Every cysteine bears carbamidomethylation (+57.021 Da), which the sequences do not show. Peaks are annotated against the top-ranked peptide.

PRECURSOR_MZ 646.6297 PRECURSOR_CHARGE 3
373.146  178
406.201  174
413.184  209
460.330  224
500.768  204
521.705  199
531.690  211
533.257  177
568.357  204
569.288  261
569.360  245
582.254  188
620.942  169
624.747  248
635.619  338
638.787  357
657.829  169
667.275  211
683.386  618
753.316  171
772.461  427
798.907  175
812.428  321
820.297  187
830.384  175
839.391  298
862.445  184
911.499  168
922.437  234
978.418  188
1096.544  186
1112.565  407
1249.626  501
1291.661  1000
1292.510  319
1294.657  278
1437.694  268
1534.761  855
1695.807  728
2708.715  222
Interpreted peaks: y5 568.36; y6 683.39; y7 812.43; y8 911.50; y10 1112.57; y11 1249.63; y14 1534.76; y15-NH3++ 839.39
Call: DQCGEVHNSVEDAKPRP
Confidence: fairly high, 90%
Modified residues: only the fixed ones | Calculated monoisotopic mass: 1936.8697 Da | Matched intensity: 28% | Protein: Serine peptidase inhibitor, Kazal type 5 (Spink5, Q148R4) | Protein positions: 834-850 | Species: Mus musculus | Order not fixed by the main ion series: D1-C3, G4-V6, N8-S9, A13-P17

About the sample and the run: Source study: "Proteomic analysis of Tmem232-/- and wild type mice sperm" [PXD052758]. Species sampled: Mus musculus. The digest was prepared with trypsin. Mass spectrometer used: timsTOF Pro. These are deconvoluted peaks, so an ion of higher charge, the precursor included, can appear at its 1+ m/z.